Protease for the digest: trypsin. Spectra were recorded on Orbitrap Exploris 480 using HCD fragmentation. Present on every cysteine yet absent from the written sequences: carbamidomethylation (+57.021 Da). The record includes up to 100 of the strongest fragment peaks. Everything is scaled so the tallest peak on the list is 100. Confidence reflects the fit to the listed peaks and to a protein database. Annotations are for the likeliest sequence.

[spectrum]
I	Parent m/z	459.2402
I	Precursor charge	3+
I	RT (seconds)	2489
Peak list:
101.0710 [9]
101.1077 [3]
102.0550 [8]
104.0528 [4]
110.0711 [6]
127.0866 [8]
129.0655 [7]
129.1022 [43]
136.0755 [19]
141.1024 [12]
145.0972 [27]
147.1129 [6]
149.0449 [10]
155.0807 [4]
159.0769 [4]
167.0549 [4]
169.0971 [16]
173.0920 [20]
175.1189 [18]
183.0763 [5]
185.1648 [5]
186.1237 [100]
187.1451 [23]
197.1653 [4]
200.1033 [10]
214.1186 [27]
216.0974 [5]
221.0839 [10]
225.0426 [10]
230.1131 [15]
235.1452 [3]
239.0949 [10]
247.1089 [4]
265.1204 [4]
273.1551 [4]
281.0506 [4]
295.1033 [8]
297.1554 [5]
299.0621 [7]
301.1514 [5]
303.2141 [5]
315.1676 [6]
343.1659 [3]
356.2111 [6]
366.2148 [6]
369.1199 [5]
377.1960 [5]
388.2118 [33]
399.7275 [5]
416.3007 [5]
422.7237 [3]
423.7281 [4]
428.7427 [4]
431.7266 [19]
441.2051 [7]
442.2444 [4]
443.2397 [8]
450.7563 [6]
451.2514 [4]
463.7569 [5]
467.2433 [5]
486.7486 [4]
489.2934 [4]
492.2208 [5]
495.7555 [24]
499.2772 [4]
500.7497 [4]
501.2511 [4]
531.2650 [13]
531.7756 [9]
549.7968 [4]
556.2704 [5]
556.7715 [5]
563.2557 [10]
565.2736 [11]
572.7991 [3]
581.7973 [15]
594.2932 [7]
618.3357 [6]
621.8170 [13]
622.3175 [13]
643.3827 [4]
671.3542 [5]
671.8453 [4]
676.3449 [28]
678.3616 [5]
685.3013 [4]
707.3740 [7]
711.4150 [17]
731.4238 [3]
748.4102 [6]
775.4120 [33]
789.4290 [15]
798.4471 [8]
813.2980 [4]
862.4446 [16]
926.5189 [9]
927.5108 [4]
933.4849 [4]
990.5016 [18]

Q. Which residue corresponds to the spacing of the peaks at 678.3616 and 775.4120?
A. The observed gap, 97.0504, agrees with the residue mass of proline (P), 97.0528.

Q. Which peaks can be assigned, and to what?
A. 175.1189 = y1, 303.2141 = y2, 416.3007 = y3, 678.3616 = y5, 775.4120 = y6, 388.2118 = y6(2+), 862.4446 = y7, 431.7266 = y7(2+), 933.4849 = y8, 467.2433 = y8(2+), 990.5016 = y9, 495.7555 = y9(2+), 581.7973 = y11(2+), 214.1186 = b2, 315.1676 = b3, 711.4150 = y6-64, 356.2111 = y6-64(2+), 798.4471 = y7-64, 399.7275 = y7-64(2+), 422.7237 = y7-18(2+), 463.7569 = y9-64(2+), 486.7486 = y9-18(2+), 549.7968 = y11-64(2+), 572.7991 = y11-18(2+), 297.1554 = b3-18, 186.1237 = a2, 200.1033 = internal AGA, 216.0974 = internal GAS, 230.1131 = internal TAG, 301.1514 = internal TAGA, 101.1077 = immonium K, 104.0528 = immonium M

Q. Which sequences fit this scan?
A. {"NVTAGASPM(ox)DIKR": 0.99}

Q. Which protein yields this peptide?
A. Chaperonin GroEL (groEL, Q8A6P8, Bacteroides thetaiotaomicron), residues 105 to 117; it is shared, with other genes numbering 4.

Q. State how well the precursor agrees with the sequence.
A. theoretical_mz=459.2381; error=+4.5 ppm.

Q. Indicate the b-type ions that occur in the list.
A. b2 and b3.